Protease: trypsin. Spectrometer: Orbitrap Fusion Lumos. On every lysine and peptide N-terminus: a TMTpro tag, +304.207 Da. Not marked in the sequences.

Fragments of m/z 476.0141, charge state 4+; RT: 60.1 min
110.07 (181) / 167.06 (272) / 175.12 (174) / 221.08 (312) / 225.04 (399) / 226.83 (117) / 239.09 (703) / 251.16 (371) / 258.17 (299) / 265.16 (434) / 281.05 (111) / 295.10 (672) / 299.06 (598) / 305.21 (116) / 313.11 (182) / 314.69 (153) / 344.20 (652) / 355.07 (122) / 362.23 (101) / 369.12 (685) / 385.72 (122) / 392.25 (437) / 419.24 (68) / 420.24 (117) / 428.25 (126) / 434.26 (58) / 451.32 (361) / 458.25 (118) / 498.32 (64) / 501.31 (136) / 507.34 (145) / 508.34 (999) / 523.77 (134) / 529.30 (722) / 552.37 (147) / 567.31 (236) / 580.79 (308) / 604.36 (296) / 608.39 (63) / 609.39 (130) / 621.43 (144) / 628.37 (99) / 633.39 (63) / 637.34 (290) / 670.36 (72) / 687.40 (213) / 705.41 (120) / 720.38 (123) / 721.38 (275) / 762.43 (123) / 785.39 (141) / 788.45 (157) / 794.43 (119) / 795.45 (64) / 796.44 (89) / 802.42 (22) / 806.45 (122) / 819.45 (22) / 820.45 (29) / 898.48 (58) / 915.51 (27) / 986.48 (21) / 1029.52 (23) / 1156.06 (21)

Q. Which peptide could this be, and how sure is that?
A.
1. SHVINMLDGDALRR, probability 99%

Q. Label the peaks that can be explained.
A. b2 529.30, y6^2 344.20, b1 392.25, b2^2 265.16, y10^2 580.79, y4^2 258.17, y11^2 637.34, y6 687.40, immonium H 110.07, y1 175.12, b3^2 314.69, y7-NH3 785.39, a2 501.31, y9^2 523.77, b5^2 428.25, y8^2 458.25, tag ion 305.21, b3 628.37, y6-NH3 670.36, y4-NH3 498.32, y8 915.51, y7 802.42

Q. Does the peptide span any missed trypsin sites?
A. It contains 1, located after R13.